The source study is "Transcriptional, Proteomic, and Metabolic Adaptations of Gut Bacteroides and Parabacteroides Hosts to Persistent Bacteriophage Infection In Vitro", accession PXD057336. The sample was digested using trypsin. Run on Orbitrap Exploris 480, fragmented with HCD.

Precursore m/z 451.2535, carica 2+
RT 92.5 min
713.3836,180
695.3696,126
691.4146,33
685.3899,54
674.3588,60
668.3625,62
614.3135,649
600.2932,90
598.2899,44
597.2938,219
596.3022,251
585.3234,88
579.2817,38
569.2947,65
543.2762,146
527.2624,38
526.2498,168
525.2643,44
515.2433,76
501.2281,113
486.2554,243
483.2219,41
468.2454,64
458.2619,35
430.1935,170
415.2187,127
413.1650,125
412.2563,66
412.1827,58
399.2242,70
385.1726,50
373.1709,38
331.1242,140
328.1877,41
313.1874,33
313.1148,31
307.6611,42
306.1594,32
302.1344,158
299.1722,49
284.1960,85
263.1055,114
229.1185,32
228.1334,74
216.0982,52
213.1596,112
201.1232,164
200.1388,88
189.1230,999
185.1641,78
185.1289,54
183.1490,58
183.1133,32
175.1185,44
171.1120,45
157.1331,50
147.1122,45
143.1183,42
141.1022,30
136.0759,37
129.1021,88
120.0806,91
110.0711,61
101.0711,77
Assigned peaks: 189.1230 y2 | 614.3135 b6 | 596.3022 b6-H2O | 713.3836 b7 | 430.1935 b4 | 526.2498 b5-NH3 | 302.1344 int SDV | 543.2762 b5 | 331.1242 b3 | 415.2187 int SDVL | 695.3696 b7-H2O | 413.1650 b4-NH3 | 213.1596 int VL | 284.1960 int VLA | 185.1641 int VL-CO | 101.0711 a1 | 399.2242 int DVLA | 412.1827 b4-H2O | 185.1289 int LA | 685.3899 a7 | 216.0982 b2 | 157.1331 int LA-CO | 171.1120 y2-H2O | 525.2643 b5-H2O | 328.1877 int DVL | 313.1148 b3-H2O
Likeliest peptide: QSDVLAVLG
ID confidence: 99%
Calculated monoisotopic mass: 900.4916 Da | Error: +0.9 ppm | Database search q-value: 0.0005 | Neutral mass: 900.492 Da | Stretches of unproven order: Q1-S2, L8-G9